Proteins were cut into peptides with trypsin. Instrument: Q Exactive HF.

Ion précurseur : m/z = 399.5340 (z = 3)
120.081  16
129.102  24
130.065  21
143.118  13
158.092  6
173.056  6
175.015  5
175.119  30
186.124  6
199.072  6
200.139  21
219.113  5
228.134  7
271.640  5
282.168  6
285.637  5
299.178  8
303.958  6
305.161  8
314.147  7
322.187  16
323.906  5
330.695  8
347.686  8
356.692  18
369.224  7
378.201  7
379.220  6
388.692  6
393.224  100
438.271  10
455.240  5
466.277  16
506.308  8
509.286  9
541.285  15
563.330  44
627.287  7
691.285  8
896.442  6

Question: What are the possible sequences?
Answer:
1) N[+0.9840]GKWM[+15.9949]GIAFR (confidence 0.98)

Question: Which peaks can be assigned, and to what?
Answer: 175.119 y1 | 322.187 y2 | 393.224 y3 | 506.308 y4 | 563.330 y5 | 282.168 y5++ | 896.442 y7 | 541.285 y9++ | 173.056 b2 | 691.285 b6 | 158.092 y1-NH3 | 305.161 y2-NH3 | 509.286 y9-CH4SO++ | 627.287 b6-CH4SO | 378.201 prec-CH4SO+++ | 186.124 int. GK | 219.113 int. AF | 120.081 imm. F

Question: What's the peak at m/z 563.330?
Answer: Peak at m/z 563.330, assigned y5: the last 5 residues (GIAFR), charge 1+.

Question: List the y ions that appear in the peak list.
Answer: y1, y2, y3, y4, y5, y7 and y9.